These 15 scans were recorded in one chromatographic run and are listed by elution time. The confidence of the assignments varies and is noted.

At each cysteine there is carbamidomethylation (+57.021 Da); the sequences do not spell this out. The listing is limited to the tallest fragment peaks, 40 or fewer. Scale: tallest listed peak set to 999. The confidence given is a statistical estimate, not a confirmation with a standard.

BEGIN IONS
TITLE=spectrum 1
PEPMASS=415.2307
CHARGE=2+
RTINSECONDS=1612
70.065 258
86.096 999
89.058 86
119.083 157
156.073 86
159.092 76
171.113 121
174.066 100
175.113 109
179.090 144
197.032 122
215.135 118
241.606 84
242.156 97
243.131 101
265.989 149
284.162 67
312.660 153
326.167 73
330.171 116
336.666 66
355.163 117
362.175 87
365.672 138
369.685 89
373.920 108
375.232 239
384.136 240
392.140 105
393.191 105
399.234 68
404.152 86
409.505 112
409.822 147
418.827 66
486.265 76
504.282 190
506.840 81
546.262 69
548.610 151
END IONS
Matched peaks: y(5)+ at 546.26, y(6)++ +L at 330.17, b(2)+ +LG at 171.11, immonium L/I at 86.10
Best hit: LGLDNAAR (0.30)

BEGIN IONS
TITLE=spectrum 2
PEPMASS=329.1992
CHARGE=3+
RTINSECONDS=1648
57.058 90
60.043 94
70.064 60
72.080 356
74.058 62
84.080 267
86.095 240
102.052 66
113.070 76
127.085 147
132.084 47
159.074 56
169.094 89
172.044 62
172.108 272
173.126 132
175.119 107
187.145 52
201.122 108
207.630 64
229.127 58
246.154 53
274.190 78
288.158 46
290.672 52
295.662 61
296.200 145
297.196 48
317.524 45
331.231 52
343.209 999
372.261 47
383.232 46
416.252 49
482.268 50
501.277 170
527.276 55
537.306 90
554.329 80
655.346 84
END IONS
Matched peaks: no ion series assigned
Best hit: no confident match

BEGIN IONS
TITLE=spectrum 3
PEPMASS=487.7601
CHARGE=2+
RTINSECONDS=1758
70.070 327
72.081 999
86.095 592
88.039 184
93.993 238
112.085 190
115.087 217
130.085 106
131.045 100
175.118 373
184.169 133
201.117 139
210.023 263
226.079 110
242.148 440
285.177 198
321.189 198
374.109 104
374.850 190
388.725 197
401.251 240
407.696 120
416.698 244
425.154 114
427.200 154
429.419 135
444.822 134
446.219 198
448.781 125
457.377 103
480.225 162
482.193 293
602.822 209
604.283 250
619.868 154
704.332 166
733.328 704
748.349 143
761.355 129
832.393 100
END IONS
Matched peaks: no ion series assigned
Best hit: unknown

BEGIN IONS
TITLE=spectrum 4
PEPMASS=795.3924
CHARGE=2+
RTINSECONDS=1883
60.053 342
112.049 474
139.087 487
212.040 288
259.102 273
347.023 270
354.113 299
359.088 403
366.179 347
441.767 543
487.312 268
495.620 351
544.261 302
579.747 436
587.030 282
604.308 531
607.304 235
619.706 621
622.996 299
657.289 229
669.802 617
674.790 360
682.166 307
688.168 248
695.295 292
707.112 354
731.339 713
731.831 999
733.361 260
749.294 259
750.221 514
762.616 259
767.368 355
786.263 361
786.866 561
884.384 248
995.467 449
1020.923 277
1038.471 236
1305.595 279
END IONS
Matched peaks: no ion series assigned
Best hit: no peptide assigned

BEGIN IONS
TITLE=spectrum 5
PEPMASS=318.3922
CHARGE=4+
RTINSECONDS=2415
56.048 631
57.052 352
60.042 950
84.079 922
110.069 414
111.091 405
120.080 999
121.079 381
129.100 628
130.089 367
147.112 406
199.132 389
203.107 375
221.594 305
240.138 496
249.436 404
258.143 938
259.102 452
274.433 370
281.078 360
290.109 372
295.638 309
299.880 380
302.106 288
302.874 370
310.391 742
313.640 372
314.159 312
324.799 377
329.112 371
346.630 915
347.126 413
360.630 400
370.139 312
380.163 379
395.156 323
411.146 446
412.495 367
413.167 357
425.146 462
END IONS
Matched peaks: no ion series assigned
Best hit: no reliable match

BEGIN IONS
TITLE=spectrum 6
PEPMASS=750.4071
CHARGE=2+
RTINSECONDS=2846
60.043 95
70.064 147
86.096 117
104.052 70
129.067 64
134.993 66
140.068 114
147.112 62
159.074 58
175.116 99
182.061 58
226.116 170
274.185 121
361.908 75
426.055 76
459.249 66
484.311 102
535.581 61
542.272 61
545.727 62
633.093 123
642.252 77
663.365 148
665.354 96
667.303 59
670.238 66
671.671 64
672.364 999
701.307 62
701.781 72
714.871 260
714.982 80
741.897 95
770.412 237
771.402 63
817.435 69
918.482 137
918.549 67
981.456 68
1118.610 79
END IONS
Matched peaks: y(1)+ +K at 147.11, y(5)+ at 459.25, y(9)+ at 817.44, y(10)+ +T at 918.48, y(12)+ +TV at 1118.61, y(14)++ +PQ at 672.36, y(14)-H2O++ at 663.37, b(7)-H2O+ at 665.35, precursor-NH3++ at 741.90, int. TG at 159.07, int. PQ at 226.12, immonium S at 60.04, immonium P at 70.06, immonium L/I at 86.10
Best hit: GVPQTVTGTLSTGPGK (0.90)

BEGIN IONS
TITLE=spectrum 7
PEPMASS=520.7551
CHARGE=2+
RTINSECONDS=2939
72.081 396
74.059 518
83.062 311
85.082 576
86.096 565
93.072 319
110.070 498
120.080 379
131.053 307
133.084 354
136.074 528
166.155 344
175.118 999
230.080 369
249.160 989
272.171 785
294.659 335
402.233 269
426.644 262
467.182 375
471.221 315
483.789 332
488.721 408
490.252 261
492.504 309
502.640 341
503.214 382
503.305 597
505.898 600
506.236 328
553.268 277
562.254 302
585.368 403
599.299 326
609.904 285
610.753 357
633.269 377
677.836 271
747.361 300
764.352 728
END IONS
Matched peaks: y(1)+ +R at 175.12, y(2)+ +P at 272.17, y(6)+ at 764.35, b(4)+ at 553.27, y(4)-NH3+ at 471.22, a(2)+ at 249.16, immonium T at 74.06, immonium L/I at 86.10, immonium F at 120.08, immonium Y at 136.07
Best hit: YLFETDPR (0.60)

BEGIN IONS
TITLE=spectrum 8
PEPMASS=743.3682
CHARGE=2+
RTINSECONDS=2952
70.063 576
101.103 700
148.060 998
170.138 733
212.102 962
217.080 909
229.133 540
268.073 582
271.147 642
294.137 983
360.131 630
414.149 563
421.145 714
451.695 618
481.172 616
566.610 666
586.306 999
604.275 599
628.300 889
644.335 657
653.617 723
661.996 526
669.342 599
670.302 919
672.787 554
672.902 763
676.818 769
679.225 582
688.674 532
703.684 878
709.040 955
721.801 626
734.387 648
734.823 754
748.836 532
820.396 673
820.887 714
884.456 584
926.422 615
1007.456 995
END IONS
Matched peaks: no ion series assigned
Best hit: unknown

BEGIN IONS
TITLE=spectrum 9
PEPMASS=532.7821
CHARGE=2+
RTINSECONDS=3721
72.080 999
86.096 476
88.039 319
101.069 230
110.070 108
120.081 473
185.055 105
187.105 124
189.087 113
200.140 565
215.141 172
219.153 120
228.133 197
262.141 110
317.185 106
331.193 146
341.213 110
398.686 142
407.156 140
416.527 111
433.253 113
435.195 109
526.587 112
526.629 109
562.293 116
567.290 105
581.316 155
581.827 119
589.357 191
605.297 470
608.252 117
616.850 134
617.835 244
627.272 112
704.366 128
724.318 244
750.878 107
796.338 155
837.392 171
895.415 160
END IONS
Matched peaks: no ion series assigned
Best hit: no confident match

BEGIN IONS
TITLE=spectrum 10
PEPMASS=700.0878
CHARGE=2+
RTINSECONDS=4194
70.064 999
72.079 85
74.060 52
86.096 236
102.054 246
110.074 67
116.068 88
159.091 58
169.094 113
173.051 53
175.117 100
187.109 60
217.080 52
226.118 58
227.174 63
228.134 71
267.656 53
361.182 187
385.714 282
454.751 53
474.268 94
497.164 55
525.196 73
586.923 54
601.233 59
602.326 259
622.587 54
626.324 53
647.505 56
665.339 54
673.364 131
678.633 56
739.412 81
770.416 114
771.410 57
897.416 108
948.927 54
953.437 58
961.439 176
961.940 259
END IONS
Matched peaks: no ion series assigned
Best hit: unknown

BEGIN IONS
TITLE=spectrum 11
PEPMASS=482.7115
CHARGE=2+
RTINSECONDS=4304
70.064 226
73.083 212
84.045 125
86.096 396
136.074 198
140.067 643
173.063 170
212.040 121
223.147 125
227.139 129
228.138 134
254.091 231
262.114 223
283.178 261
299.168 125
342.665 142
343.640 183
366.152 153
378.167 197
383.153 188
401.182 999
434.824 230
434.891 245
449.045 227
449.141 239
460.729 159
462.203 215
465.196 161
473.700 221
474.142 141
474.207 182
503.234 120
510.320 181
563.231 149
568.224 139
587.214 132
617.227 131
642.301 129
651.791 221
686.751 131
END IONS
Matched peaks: no ion series assigned
Best hit: no confident match

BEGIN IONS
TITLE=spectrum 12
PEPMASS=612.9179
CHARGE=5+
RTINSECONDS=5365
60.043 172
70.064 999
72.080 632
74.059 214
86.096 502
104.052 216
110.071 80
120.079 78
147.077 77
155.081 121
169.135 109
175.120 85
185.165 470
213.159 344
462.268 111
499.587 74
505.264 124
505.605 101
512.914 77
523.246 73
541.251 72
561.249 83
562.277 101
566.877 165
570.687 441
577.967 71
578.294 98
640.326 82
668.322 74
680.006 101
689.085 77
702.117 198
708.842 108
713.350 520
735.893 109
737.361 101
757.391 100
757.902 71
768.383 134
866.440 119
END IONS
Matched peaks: no ion series assigned
Best hit: unassigned

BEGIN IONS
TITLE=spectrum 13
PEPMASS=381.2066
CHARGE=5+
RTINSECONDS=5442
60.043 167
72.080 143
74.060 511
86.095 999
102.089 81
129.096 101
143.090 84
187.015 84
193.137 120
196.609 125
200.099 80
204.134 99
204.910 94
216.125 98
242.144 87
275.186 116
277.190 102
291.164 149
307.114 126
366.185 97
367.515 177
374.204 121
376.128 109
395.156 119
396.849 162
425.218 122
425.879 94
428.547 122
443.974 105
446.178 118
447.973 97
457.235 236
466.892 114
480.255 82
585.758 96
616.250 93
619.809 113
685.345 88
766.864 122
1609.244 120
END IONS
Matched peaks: no ion series assigned
Best hit: no confident match

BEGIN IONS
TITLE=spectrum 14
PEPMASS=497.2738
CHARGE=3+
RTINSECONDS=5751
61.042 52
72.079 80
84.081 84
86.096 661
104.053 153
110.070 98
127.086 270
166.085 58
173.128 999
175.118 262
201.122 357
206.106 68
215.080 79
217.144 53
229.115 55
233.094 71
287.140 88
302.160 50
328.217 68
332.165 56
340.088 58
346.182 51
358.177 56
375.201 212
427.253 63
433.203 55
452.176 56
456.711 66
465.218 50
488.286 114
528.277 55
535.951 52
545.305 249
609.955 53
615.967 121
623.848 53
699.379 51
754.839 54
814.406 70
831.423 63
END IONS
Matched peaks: no ion series assigned
Best hit: unidentified

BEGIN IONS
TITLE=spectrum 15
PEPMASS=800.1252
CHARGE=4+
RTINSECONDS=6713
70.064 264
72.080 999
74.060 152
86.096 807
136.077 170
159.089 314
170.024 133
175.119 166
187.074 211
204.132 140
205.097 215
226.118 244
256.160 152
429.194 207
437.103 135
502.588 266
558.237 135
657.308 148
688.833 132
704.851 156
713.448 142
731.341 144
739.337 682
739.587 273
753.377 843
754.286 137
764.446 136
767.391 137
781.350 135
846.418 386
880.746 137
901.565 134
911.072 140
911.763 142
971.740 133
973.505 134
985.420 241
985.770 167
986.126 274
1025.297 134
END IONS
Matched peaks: y(1)+ +R at 175.12, y(12)++ at 704.85, y(13)++ +P at 753.38, y(13)+++ at 502.59, y(14)++ +W at 846.42, y(22)+++ at 880.75, b(2)+ +AD at 187.07, b(4)+ +IE at 429.19, b(5)+ +E at 558.24, b(6)+ +V at 657.31, immonium P at 70.06, immonium V at 72.08, immonium T at 74.06, immonium L/I at 86.10, immonium Y at 136.08
Best hit: ADIEEVMTTSQDWWPADYGHYGPLFIR (0.90)

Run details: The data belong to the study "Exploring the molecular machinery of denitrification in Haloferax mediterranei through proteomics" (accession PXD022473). Sample source (organism): Haloferax mediterranei ATCC 33500. Membrane pellet solubilised with Triton X-100, enriched by DEAE-Sepharose then Q-Sepharose; TCA precipitation, reduction, alkylation, trypsin in-solution digestion, C18 desalting; Agilent 1290 LC with AdvanceBio peptide mapping column, 6550 QTOF, positive ESI, Auto MS/MS top 20. The proteins underwent trypsin digestion. Dissociation method: CID.